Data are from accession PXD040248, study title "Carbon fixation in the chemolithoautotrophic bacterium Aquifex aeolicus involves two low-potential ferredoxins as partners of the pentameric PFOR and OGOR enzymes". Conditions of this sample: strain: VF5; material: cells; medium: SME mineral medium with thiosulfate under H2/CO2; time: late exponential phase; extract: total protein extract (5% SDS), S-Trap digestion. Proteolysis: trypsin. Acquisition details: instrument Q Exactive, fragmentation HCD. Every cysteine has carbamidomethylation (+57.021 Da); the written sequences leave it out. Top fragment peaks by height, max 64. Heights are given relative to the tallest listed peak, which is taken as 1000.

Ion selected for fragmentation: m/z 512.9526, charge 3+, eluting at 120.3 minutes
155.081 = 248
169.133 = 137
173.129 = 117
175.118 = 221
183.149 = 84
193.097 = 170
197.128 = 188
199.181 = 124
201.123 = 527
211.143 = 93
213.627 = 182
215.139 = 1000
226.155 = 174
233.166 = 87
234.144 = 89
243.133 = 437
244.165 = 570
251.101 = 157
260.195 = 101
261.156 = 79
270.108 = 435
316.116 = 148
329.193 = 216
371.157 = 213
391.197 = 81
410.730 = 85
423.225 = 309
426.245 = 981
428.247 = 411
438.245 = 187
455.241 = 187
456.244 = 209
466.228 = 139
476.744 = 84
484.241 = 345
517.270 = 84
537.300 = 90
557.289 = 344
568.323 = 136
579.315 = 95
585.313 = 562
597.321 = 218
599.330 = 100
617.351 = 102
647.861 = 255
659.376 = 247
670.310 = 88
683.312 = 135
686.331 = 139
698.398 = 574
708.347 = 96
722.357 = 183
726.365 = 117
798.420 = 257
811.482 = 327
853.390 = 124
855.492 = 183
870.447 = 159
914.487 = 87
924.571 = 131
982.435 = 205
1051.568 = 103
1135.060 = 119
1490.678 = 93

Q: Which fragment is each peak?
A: y2 = 244.165; y4 = 438.245; y5 = 585.313; y6 = 698.398; y7 = 811.482; y8 = 924.571; y11 2+ = 599.330; y12 2+ = 647.861; b2 = 243.133; b7 = 726.365; y2-H2O = 226.155; a2 = 215.139; PGD internal = 270.108; PGDT internal = 371.157; LFGH internal = 455.241; PGDTL internal = 484.241; PGDTLI internal = 597.321

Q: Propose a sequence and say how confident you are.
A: IEPGDTLILFGHPK
Conf.: 99%
Close rivals: none
Looks chimeric with: APMPPIDMEMPPGR (3+), giving y1 = 175.118; y3 = 329.193; y4 = 426.245; y5 = 557.289; y6 = 686.331; b7 = 722.357; b8 = 853.390; b9 = 982.435